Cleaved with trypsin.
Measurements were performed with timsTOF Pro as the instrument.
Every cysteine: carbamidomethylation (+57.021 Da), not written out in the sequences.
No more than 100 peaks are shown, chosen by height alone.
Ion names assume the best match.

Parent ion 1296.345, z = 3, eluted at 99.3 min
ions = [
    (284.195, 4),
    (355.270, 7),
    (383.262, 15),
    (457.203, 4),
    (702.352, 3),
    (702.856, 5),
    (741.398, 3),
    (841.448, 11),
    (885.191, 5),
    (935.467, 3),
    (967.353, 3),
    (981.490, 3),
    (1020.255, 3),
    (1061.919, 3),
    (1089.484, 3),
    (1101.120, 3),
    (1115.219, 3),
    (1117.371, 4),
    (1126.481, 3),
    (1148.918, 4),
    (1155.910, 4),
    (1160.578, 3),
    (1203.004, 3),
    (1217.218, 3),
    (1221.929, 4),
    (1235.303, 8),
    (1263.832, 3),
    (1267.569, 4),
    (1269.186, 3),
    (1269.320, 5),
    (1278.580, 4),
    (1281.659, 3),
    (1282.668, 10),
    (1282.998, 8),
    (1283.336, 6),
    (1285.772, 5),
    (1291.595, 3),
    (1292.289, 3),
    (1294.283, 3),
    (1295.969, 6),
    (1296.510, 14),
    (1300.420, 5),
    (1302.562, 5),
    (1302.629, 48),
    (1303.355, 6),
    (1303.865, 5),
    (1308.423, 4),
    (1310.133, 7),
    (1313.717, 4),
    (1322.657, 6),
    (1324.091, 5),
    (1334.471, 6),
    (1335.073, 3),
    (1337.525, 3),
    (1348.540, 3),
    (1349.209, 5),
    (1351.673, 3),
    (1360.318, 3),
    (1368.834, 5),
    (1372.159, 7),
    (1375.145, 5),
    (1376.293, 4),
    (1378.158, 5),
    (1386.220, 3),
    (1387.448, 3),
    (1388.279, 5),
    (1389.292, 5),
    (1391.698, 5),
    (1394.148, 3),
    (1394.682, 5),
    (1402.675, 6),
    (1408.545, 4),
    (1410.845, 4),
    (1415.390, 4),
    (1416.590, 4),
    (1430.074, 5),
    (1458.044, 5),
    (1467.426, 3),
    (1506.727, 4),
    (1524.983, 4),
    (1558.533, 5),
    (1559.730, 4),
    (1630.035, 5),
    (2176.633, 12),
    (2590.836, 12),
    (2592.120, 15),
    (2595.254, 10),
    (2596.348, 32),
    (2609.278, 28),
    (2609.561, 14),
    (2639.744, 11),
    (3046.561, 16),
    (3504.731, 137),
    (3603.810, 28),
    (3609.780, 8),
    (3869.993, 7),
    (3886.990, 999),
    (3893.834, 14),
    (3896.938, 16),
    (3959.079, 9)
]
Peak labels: 702.352 -> y12^2; 2609.278 -> y23; 3046.561 -> y27; 3504.731 -> y31; 3603.810 -> y32 +V; 284.195 -> b3 +LAV; 383.262 -> b4 +V; 841.448 -> b8; 355.270 -> a4; 3886.990 -> parent; 702.856 -> y12^2 isotope
Matches: {"LAVVPEMTPLVQVLVYSM[Oxidation]LPSEAIIAHSM[Oxidation]NFPTEK": 0.60}